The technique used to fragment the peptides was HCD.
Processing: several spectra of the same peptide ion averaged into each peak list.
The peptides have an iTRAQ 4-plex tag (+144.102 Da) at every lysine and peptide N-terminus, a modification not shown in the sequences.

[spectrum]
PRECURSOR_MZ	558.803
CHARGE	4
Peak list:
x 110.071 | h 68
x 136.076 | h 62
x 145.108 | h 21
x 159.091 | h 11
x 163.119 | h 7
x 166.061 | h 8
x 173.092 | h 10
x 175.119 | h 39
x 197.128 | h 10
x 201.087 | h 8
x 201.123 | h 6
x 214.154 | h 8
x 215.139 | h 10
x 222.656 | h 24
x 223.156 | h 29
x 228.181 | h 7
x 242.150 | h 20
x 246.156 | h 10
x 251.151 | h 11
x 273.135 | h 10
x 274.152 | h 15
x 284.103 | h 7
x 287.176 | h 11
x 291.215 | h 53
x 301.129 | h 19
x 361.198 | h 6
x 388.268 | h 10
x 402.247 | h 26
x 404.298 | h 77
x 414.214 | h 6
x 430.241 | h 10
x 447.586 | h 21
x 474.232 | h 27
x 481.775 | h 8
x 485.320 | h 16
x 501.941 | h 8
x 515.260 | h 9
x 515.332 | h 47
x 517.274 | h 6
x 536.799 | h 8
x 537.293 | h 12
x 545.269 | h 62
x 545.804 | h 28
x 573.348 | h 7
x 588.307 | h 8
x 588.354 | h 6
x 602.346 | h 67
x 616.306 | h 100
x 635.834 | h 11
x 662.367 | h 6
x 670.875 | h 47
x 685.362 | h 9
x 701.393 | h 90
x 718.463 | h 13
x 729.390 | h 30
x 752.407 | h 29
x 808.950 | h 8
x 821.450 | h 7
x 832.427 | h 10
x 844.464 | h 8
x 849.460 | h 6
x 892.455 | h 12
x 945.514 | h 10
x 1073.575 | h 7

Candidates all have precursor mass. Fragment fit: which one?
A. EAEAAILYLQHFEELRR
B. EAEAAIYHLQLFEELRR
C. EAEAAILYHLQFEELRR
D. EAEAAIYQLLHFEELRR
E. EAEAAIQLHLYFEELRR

B, peptide EAEAAIYHLQLFEELRR. Series b and y, matched ions: 14 for A, 22 for B, 15 for C, 17 for D and 14 for E.

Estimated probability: 0.99
Peak labels: 175.119 (y1); 222.656 (y3^2); 573.348 (y4); 287.176 (y4^2); 849.460 (y6); 481.775 (y7^2); 545.804 (y8^2); 602.346 (y9^2); 670.875 (y10^2); 447.586 (y10^3); 752.407 (y11^2); 501.941 (y11^3); 808.950 (y12^2); 844.464 (y13^2); 274.152 (b1); 474.232 (b3); 545.269 (b4); 616.306 (b5); 729.390 (b6); 892.455 (b7); 515.260 (b8^2); 635.834 (b10^2); 685.362 (y5-17); 832.427 (y6-17); 945.514 (y7-17); 1073.575 (y8-17); 536.799 (y8-18^2); 537.293 (y8-17^2); 662.367 (y10-17^2); 246.156 (a1); 517.274 (a4); 588.307 (a5); 701.393 (a6); 173.092 (internal AE-28); 201.087 (internal AE); 214.154 (internal LQ-28); 223.156 (internal HL-28); 242.150 (internal LQ); 251.151 (internal HL); 273.135 (internal YH-28); 301.129 (internal YH); 414.214 (internal IYH); 110.071 (H immonium); 136.076 (Y immonium); 145.108 (cleaved tag)